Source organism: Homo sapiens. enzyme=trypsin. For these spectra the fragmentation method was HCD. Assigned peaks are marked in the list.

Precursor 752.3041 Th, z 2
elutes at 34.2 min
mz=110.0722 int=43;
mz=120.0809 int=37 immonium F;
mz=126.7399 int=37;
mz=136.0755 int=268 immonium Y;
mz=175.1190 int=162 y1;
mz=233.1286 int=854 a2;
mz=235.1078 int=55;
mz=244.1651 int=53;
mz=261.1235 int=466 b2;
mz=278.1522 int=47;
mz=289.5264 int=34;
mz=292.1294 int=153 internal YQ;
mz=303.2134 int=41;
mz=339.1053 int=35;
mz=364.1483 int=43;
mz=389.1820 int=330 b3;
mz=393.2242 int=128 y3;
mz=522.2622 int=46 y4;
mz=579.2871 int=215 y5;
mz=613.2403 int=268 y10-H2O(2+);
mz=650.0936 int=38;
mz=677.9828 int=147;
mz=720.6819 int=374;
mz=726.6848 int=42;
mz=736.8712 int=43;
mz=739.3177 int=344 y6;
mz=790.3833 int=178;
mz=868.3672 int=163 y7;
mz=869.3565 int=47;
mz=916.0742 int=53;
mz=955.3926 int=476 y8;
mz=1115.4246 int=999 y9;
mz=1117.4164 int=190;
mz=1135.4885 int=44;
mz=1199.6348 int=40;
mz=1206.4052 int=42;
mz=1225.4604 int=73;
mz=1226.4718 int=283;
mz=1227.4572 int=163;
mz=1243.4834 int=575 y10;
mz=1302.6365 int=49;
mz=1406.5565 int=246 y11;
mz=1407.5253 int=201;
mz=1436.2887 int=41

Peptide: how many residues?
12 amino acid residues.

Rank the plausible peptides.
PYQC[+57.0215]SEC[+57.0215]GEAFR
Confidence in the match: almost certain
Other contenders: none

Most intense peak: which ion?
For m/z 1115.4246, the assignment is y9: the last 9 residues (CSECGEAFR), charge 1+.

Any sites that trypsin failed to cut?
It has none.